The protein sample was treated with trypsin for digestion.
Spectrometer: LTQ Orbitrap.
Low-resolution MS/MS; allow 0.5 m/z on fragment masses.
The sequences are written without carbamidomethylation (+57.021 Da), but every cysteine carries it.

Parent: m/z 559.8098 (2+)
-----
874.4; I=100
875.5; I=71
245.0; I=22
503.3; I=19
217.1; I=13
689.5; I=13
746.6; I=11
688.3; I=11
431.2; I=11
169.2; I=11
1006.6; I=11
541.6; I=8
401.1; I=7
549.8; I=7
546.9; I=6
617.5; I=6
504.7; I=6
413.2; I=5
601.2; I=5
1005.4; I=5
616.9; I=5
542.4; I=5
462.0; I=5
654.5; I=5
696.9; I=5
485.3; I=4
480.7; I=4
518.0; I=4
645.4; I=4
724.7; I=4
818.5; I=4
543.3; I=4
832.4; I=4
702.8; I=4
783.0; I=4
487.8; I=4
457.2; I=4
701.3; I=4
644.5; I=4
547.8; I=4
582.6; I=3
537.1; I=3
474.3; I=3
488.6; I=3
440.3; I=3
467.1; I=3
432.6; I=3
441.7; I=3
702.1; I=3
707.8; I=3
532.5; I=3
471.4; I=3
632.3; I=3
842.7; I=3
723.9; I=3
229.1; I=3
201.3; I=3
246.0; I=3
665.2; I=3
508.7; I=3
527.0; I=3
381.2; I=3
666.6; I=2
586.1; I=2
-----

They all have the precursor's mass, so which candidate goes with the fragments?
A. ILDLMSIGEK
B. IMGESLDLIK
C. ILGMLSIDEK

IMGESLDLIK, choice B. Matches (b and y ions) = 3 for A, 10 for B and 3 for C.

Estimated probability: 99%
Peak identities:
217.1,a2+
245.0,b2+
413.2,b4-H2O+
431.2,b4+
503.3,y9++
518.0,b5+
601.2,y5+
688.3,y6+
746.6,b7+
874.4,y8+
875.5,y8+ isotope
1005.4,y9+